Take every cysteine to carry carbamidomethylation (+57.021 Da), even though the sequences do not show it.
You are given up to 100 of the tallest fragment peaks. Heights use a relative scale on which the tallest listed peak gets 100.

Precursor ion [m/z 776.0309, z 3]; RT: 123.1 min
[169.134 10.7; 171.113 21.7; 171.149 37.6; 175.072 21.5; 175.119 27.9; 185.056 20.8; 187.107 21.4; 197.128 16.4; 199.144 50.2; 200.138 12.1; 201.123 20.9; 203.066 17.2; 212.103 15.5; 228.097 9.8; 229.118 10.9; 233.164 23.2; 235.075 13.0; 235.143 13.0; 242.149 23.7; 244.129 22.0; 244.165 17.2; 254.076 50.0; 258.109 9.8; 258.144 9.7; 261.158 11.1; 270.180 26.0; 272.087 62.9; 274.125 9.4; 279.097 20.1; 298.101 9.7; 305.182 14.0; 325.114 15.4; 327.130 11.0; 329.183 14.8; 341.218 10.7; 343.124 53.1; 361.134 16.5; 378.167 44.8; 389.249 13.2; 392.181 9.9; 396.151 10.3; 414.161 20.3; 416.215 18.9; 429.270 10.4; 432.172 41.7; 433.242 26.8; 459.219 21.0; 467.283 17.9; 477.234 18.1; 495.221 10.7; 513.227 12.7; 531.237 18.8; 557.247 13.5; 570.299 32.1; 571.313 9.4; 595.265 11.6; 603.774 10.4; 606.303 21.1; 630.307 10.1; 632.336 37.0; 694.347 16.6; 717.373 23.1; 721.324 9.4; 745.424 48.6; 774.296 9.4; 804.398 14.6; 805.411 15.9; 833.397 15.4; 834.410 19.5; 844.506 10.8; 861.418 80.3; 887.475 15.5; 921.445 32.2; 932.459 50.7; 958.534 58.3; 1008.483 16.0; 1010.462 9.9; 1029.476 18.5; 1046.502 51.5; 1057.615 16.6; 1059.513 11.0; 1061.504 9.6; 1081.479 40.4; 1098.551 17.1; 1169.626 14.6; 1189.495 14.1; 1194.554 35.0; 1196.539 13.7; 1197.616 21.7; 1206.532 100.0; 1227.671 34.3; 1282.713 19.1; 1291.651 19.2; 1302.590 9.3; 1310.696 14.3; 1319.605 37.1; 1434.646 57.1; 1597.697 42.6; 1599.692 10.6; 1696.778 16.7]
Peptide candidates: {"DSSAAVVVYDICNAGSFHQASK": "near certain, 99%"}
Mods: only the fixed ones; Precursor error: +0.6 ppm; Share of listed intensity explained: 56%; Bond coverage: 17 of 21; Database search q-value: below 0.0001; Observed mass: 2325.071 Da
Fragment assignments: {"1206.532": "y11", "861.418": "y8", "272.087": "b3-H2O", "1434.646": "y13", "343.124": "b4-H2O", "1046.502": "y10", "932.459": "y9", "199.144": "int(VV)", "378.167": "int(VYD)", "1597.697": "y14", "432.172": "b5", "1081.479": "b21-H2O 2+", "171.149": "int(VV-CO)", "1319.605": "y12", "570.299": "y5", "433.242": "y4", "270.180": "int(AVV)", "242.149": "int(AAV)", "717.373": "y6", "171.113": "int(AV)", "175.072": "a2", "201.123": "int(DI-CO)", "185.056": "b2-H2O", "414.161": "b5-H2O", "279.097": "int(YD)", "416.215": "y4-NH3", "531.237": "b6", "1029.476": "y10-NH3", "477.234": "int(VVYD)", "203.066": "b2", "1696.778": "y15", "361.134": "b4", "329.183": "int(SAAV)", "804.398": "y7", "1189.495": "y11-NH3", "305.182": "y3", "513.227": "b6-H2O", "595.265": "y11-NH3 2+", "229.118": "int(DI)", "341.218": "int(AAVV)", "603.774": "y11 2+", "630.307": "b7", "392.181": "int(YDI)", "1302.590": "y12-NH3"}

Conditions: Material from Schistosoma mansoni was analysed. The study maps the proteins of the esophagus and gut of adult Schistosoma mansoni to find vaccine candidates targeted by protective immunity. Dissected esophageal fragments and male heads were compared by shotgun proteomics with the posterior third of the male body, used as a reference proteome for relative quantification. Sample conditions: material: male posterior third (back end); time: adult, 45 days after mouse infection; sex: male. The proteins underwent trypsin digestion.